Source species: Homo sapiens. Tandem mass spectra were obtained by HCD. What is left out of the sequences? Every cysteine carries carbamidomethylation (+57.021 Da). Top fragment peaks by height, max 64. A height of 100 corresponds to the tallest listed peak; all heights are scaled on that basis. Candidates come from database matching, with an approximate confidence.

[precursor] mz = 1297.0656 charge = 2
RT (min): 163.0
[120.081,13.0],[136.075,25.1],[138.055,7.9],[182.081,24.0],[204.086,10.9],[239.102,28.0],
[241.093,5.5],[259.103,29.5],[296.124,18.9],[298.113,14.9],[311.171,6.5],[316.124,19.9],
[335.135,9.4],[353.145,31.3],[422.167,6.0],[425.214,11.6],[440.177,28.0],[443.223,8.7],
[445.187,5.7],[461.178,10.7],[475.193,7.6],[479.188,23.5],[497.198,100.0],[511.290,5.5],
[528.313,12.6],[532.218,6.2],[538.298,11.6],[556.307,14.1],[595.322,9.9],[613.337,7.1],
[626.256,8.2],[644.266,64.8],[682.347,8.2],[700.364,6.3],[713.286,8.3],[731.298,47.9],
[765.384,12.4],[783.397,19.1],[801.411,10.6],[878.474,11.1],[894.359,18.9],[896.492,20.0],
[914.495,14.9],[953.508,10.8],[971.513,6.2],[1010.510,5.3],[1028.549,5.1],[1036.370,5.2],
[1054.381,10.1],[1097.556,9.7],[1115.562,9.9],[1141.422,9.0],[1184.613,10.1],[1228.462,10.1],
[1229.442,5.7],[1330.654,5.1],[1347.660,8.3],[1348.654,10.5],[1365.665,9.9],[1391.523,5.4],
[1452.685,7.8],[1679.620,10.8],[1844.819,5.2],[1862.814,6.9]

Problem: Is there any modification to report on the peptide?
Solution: Nope.

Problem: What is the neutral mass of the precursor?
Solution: 2592.117 Da. Working: subtract the proton mass 1.00728 from the m/z, then multiply by 2.

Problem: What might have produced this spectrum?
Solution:
* LGSAGGLGSTLGGSSYSSCYSFGSGGGY 0.99

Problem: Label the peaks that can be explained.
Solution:
- 182.081: y1
- 239.102: y2
- 296.124: y3
- 353.145: y4
- 440.177: y5
- 497.198: y6
- 644.266: y7
- 731.298: y8
- 894.359: y9
- 1054.381: y10
- 1141.422: y11
- 1228.462: y12
- 1391.523: y13
- 1679.620: y17
- 443.223: b6
- 556.307: b7
- 613.337: b8
- 700.364: b9
- 801.411: b10
- 914.495: b11
- 971.513: b12
- 1028.549: b13
- 1115.562: b14
- 1365.665: b16
- 1452.685: b17
- 1862.814: b20
- 335.135: y4-H2O
- 422.167: y5-H2O
- 479.188: y6-H2O
- 626.256: y7-H2O
- 713.286: y8-H2O
- 1036.370: y10-H2O
- 311.171: b4-H2O
- 425.214: b6-H2O
- 538.298: b7-H2O
- 595.322: b8-H2O
- 682.347: b9-H2O
- 783.397: b10-H2O
- 896.492: b11-H2O
- 953.508: b12-H2O
- 1010.510: b13-H2O
- 1097.556: b14-H2O
- 1347.660: b16-H2O
- 1844.819: b20-H2O
- 528.313: a7
- 259.103: internal GSGG
- 120.081: imm F
- 136.075: imm Y
- 1348.654: b16-H2O isotope

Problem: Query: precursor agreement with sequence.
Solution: The calculated value is m/z 1297.0610, and the resulting error is +3.5 ppm.

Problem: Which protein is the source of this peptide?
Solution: Keratin, type I cytoskeletal 17 (KRT17, Q04695), residues 42 to 69.

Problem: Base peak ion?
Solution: Assignment for m/z 497.198: y6, i.e. the last 6 residues (GSGGGY), charge 1+.